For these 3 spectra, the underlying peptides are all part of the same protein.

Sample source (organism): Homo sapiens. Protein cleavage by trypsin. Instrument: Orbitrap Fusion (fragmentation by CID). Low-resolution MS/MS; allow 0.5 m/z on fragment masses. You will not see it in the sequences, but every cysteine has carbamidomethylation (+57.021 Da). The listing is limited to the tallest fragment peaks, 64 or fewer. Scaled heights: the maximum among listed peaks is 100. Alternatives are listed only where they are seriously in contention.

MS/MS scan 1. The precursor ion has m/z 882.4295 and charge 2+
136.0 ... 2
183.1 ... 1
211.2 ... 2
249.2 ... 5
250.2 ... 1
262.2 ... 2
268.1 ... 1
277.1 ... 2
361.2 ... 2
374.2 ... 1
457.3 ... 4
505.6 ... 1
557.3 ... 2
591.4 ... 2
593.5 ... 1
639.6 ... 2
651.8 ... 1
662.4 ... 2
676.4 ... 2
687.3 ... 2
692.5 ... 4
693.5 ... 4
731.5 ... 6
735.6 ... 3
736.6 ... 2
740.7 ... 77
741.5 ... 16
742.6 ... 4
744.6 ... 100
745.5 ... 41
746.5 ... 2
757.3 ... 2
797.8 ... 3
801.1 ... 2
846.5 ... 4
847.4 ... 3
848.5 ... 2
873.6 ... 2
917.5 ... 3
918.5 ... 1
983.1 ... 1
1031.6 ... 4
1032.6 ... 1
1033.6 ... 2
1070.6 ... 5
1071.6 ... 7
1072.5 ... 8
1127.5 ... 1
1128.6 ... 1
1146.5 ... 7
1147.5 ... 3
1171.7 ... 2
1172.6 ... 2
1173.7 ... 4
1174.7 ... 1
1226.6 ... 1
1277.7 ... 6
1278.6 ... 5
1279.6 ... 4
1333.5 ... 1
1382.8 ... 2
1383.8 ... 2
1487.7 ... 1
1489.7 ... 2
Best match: YIPLMDNADSSPVVDK
How sure: almost certain
Ion assignments: 262.2: y2, 361.2: y3, 557.3: y5, 731.5: y7, 846.5: y8, 917.5: y9, 1031.6: y10, 1146.5: y11, 1277.7: y12, 744.6: y14++, 801.1: y15++, 277.1: b2, 1128.6: y11-H2O, 249.2: a2, 873.6: parent-H2O++, 1032.6: y10 M+1, 1147.5: y11 M+1, 1278.6: y12 M+1

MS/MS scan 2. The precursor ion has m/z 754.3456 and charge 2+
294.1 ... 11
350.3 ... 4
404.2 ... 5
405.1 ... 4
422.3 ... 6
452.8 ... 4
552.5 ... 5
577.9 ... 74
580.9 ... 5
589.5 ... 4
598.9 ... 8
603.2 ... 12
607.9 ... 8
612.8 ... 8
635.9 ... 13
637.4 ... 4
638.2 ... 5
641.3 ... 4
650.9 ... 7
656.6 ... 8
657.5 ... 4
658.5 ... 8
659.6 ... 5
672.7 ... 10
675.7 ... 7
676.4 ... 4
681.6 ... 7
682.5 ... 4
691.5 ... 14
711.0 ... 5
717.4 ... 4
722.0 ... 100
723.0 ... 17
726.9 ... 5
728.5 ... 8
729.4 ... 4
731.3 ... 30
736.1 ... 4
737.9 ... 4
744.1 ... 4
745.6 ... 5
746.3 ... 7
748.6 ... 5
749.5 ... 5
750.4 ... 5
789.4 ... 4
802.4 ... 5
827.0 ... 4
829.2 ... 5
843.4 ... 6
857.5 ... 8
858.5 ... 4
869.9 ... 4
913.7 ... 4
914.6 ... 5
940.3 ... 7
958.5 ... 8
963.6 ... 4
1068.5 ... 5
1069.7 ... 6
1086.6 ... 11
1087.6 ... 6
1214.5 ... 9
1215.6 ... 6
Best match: IHVSYQETQQM(+15.99)Q
How sure: almost certain
Ion assignments: 294.1: y2, 422.3: y3, 350.3: b3, 728.5: b6, 857.5: b7, 958.5: b8, 1086.6: b9, 1214.5: b10, 404.2: y3-H2O, 1068.5: b9-H2O, 729.4: b6 M+1, 858.5: b7 M+1, 1087.6: b9 M+1, 1215.6: b10 M+1

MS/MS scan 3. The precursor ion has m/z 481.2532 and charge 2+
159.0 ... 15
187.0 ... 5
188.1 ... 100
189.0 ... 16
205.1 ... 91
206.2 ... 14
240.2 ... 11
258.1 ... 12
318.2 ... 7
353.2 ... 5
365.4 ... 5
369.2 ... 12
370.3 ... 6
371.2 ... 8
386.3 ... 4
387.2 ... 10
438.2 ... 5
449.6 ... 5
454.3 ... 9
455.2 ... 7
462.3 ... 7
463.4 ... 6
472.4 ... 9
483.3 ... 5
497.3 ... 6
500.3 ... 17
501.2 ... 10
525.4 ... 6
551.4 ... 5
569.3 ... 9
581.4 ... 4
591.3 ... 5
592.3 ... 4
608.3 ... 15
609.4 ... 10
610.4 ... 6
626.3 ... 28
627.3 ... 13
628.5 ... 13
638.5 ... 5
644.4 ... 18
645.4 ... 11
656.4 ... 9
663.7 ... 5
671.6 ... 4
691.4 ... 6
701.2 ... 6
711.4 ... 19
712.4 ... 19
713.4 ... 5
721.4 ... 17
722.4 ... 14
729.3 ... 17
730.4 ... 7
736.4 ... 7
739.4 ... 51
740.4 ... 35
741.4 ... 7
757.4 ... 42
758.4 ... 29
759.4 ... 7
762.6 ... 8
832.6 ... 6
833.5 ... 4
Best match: EKEISGLW
How sure: almost certain
Ion assignments: 205.1: y1, 318.2: y2, 462.3: y4, 832.6: y7, 258.1: b2, 387.2: b3, 500.3: b4, 644.4: b6, 757.4: b7, 187.0: y1-H2O, 188.1: y1-NH3, 240.2: b2-H2O, 369.2: b3-H2O, 483.3: b4-NH3, 569.3: b5-H2O, 626.3: b6-H2O, 739.4: b7-H2O, 472.4: parent-H2O++, 159.0: immonium W

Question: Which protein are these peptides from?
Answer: Kinectin (KTN1, Q86UP2).

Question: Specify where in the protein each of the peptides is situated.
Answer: YIPLMDNADSSPVVDK (233-248), IHVSYQETQQMQ (394-405), EKEISGLW (1005-1012).

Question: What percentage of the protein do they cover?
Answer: Out of 1357 residues, 36; that is 3%.